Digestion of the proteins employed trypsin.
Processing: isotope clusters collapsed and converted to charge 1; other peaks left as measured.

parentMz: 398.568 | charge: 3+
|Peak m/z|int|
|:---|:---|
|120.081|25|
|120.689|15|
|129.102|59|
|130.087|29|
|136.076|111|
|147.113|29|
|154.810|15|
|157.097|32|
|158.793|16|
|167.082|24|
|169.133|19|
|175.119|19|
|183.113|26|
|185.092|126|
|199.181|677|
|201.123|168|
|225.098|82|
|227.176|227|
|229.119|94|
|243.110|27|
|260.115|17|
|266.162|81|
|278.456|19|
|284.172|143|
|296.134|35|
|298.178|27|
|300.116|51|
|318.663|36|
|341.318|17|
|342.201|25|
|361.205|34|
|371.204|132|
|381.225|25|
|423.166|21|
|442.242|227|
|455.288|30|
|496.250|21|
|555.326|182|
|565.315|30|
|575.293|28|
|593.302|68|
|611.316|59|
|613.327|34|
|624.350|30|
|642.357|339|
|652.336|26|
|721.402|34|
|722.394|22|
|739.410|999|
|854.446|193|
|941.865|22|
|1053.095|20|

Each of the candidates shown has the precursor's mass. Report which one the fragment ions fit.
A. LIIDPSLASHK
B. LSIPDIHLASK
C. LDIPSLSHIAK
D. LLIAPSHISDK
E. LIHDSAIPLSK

The answer is A. Matched b and y ions by option: 10 for A, 3 for B, 4 for C, 3 for D and 2 for E.

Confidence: 99%
Ion assignments:
y1-H2O 129.10
y1-NH3 130.09
y1 147.11
int. PS-CO 157.10
int. PS-H2O 167.08
int. SL-H2O 183.11
int. PS 185.09
a2 199.18
int. SL 201.12
int. SH 225.10
b2 227.18
int. ID 229.12
y2-H2O 266.16
y2 284.17
int. ASH 296.13
int. PSL 298.18
int. IID 342.20
y7-H2O^2 361.21
y3 371.20
y4 442.24
b4 455.29
y5 555.33
int. PSLASH 593.30
y6-H2O 624.35
y6 642.36
y7-H2O 721.40
y7 739.41
y8 854.45